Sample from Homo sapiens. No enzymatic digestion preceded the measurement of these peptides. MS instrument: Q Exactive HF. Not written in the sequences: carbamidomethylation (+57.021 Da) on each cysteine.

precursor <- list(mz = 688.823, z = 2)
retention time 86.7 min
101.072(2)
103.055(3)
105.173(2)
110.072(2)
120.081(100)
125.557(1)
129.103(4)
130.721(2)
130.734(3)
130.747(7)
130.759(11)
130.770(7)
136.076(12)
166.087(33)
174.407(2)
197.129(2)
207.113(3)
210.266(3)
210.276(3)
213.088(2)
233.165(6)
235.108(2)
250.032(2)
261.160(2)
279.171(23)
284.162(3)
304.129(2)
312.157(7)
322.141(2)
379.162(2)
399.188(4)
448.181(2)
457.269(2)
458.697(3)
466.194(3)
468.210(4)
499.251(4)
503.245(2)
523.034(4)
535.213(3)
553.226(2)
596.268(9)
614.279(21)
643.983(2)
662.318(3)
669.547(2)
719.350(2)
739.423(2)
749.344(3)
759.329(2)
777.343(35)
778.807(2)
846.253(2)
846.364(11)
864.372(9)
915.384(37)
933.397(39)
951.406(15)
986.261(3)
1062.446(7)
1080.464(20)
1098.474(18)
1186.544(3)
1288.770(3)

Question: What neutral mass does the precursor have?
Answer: 1375.631 Da, calculated as (m/z − 1.00728) × 2.

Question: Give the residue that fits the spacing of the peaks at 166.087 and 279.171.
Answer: The two peaks differ by 113.084; this matches leucine or isoleucine (L/I), residue mass 113.084.

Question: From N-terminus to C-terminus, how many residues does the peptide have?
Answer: It contains 12 residues.

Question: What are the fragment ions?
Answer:
immonium Q	101.07
immonium F	120.08
immonium Y	136.08
y1	166.09
PV internal	197.13
SF-CO internal	207.11
b2	213.09
SF internal	235.11
y2-H2O	261.16
y2	279.17
a3	284.16
SSF-H2O internal	304.13
b3	312.16
SSF internal	322.14
SQY internal	379.16
b4	399.19
SSQY internal	466.19
b5-H2O	468.21
PVSSQ internal	499.25
b6-H2O	596.27
b6	614.28
PVSSQY internal	662.32
a7	749.34
b7-H2O	759.33
b7	777.34
b8-H2O	846.36
b8	864.37
b9-H2O	933.40
b9	951.41
b10-H2O	1080.46
b10	1098.47

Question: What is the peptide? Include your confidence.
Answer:
* DPVSSQYSSFLF | near certain, 99%

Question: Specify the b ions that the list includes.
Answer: b2, b3, b4, b6, b7, b8, b9 and b10.

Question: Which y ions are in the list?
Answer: y1 and y2.

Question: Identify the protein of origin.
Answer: Protein AF1q (MLLT11, Q13015), residues 3 to 14.